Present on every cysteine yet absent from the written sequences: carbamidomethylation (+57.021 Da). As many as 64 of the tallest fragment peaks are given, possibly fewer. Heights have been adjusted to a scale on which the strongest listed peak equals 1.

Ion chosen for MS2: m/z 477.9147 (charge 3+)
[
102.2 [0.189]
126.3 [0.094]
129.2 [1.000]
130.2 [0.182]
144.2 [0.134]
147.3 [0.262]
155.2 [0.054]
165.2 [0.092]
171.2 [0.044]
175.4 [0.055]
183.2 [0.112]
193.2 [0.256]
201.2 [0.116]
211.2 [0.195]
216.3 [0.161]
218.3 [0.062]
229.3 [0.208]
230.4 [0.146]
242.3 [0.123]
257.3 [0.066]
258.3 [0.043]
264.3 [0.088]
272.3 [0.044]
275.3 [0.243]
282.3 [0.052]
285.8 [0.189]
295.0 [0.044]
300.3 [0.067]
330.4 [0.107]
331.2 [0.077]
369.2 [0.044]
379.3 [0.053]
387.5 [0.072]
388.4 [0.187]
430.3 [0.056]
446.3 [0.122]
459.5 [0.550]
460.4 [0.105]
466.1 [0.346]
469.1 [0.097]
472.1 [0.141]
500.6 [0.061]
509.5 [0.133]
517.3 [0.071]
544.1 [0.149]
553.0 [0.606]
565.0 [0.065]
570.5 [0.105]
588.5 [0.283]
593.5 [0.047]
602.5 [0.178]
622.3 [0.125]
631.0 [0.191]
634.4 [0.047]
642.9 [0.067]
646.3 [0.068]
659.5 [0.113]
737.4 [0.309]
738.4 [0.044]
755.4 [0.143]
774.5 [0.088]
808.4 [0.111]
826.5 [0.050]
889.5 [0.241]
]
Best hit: [Acetyl]-EGVSKDDAEALKK
Reliability: 85%
Close rivals: something else (confidence 15%)
PTMs: acetylation on the N-terminus; Elemental formula: C60H102N16O24; Calculated mass: 1430.7253 Da; Intensity explained: 62%; Bonds covered: 12 of 12; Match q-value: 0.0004
Assigned peaks: 129.2 (y1-H2O) | 144.2 (a1) | 147.3 (y1) | 201.2 (a2) | 211.2 (b2-H2O) | 229.3 (b2) | 257.3 (y2-H2O) | 272.3 (b5 2+) | 275.3 (y2) | 295.0 (y5 2+) | 300.3 (a3) | 330.4 (y6 2+) | 387.5 (b7 2+) | 388.4 (y3) | 459.5 (y4) | 460.4 (y4 M+1) | 472.1 (precursor-H2O 3+) | 500.6 (y9-H2O 2+) | 509.5 (y9 2+) | 544.1 (y10-H2O 2+) | 553.0 (y10 2+) | 570.5 (y5-H2O or b11-H2O 2+) | 588.5 (y5) | 593.5 (y11-H2O 2+) | 602.5 (y11 2+) | 631.0 (y12 2+) | 634.4 (b12-H2O 2+) | 659.5 (y6) | 755.4 (b7-H2O) | 774.5 (y7) | 826.5 (b8-H2O) | 889.5 (y8)

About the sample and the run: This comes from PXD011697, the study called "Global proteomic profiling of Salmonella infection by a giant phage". Sample conditions: organism: Salmonella enterica serovar Typhimurium; material: cells; medium: M9CA medium with glucose. Proteolysis: trypsin. Instrument: Orbitrap Fusion Lumos. The fragment scans are low resolution (about ±0.5 m/z).